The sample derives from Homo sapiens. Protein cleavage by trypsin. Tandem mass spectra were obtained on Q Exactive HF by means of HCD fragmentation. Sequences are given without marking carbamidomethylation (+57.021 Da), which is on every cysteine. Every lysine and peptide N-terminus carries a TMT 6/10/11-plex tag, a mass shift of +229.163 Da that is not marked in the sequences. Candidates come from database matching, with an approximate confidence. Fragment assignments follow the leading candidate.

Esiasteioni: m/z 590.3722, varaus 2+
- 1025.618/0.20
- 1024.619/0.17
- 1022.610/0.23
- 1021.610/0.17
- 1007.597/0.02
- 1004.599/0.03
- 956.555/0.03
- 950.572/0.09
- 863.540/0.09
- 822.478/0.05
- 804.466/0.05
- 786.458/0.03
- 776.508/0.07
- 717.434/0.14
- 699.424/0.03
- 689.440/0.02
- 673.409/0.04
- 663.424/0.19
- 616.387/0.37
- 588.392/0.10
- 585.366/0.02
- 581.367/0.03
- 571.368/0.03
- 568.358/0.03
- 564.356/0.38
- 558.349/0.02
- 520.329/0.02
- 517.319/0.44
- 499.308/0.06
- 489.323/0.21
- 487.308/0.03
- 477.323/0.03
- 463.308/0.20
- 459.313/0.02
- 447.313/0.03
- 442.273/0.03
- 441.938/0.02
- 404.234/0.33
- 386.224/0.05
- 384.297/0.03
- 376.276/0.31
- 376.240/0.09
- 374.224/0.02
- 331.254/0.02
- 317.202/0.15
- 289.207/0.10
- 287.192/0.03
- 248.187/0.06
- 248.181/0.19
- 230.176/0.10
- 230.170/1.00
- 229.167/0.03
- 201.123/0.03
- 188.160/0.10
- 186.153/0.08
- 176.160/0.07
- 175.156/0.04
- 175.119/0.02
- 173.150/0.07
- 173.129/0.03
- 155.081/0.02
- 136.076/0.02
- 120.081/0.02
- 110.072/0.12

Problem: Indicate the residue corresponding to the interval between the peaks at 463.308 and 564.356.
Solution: The observed gap, 101.048, agrees with the residue mass of threonine (T), 101.048.

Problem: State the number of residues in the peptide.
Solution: Residues: 7.

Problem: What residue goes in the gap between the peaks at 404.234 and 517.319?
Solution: The peaks are 113.085 apart, matching leucine or isoleucine (L/I) with residue mass 113.084.

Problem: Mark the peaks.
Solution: {"y1": 376.276, "y2": 463.308, "y3": 564.356, "y4": 663.424, "y5": 776.508, "y6": 863.540, "b1": 317.202, "b2": 404.234, "b3": 517.319, "b4": 616.387, "b5": 717.434, "b6": 804.466, "b2-H2O": 386.224, "b3-H2O": 499.308, "b5-H2O": 699.424, "b6-H2O": 786.458, "a1": 289.207, "a2": 376.240, "a3": 489.323, "a4": 588.392, "a5": 689.440, "parent-H2O²⁺": 581.367, "internal-SL-CO": 173.129, "internal-SL": 201.123, "cleaved tag": 230.170}

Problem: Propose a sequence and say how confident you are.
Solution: SSLVTSK
Confidence: 99%

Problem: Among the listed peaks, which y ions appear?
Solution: y1, y2, y3, y4, y5 and y6.